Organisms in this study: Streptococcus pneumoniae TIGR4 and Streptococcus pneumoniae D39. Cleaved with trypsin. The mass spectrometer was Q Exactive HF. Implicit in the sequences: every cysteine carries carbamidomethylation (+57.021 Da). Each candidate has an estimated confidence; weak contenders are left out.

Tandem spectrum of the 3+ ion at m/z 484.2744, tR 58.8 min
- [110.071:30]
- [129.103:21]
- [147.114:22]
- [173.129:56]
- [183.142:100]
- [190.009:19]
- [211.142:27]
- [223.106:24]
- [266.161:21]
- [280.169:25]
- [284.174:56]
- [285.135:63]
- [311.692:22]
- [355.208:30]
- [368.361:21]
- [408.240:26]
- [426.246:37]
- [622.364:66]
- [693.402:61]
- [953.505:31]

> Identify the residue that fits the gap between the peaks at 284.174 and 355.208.
With a residue mass of 71.037, alanine (A) matches the gap of 71.034.

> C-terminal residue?
K, that is, lysine.

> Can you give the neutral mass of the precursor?
In daltons, 1449.801, from (m/z − 1.00728) × 3.

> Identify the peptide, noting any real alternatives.
1) LSSPIIM[+15.9949]APVAAHK, probability 99%

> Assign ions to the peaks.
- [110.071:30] [H immonium]
- [129.103:21] [y1-H2O]
- [147.114:22] [y1]
- [173.129:56] [a2]
- [183.142:100] [n/a]
- [190.009:19] [n/a]
- [211.142:27] [int PI]
- [223.106:24] [n/a]
- [266.161:21] [y2-H2O]
- [280.169:25] [n/a]
- [284.174:56] [y2]
- [285.135:63] [n/a]
- [311.692:22] [y6++]
- [355.208:30] [y3]
- [368.361:21] [n/a]
- [408.240:26] [n/a]
- [426.246:37] [y4]
- [622.364:66] [y6]
- [693.402:61] [y7]
- [953.505:31] [y9]

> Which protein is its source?
L-lactate oxidase (lctO, A0A0H2ZRA5, Streptococcus pneumoniae), residues 80 to 93.

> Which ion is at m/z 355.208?
m/z 355.208 corresponds to y3, i.e. the last 3 residues (AHK), charge 1+.

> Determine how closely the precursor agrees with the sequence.
Calc. m/z 484.2744, error 0.0 ppm.

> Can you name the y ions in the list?
y1, y2, y3, y4, y6, y7 and y9.